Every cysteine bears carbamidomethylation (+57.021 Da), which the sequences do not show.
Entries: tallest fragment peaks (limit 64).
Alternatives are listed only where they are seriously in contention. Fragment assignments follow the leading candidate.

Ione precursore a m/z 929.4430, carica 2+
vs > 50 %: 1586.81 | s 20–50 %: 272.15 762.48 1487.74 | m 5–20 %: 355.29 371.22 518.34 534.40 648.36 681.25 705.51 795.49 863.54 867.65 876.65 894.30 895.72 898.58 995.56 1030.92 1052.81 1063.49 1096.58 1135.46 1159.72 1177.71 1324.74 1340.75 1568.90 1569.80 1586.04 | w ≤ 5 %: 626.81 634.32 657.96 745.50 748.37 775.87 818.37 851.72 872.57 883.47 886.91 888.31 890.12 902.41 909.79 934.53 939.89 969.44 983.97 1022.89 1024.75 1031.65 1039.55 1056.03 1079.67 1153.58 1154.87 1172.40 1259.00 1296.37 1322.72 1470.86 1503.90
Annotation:
mz,ion
272.15,y2
355.29,b3
371.22,y3
518.34,b4
534.40,y4
648.36,y5
705.51,y6
745.50,y7-NH3
762.48,y7
795.49,b6
863.54,y8
934.53,y9
995.56,b8
1079.67,b9-NH3
1096.58,b9
1153.58,b10
1159.72,y11-H2O
1177.71,y11
1322.72,y12-H2O
1324.74,b12
1340.75,y12
1487.74,b13
1503.90,y13
1568.90,b14-H2O
1569.80,b14-NH3
1586.81,b14
Peptide: (+27.99)-INVYYNEATGGNYVPR
Chance of being right: 0.90
Calculated mass: 1856.8693 Da; Precursor error: +1.1 ppm; Matched intensity: 68%; Backbone bonds with an ion: 12 of 15; Protein match: Tubulin beta-4A chain (Tubb4a, Q9D6F9); Position in protein: 47-62; Species: Mus musculus; Neutral mass: 1856.871 Da; Order taken from the database: I1-V3, P15-R16

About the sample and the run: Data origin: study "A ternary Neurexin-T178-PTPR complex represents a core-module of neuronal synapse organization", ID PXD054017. Species listed for the study: Mus musculus and Rattus norvegicus. The digestion used trypsin. Fragments were measured at unit resolution, so match them within 0.5 m/z.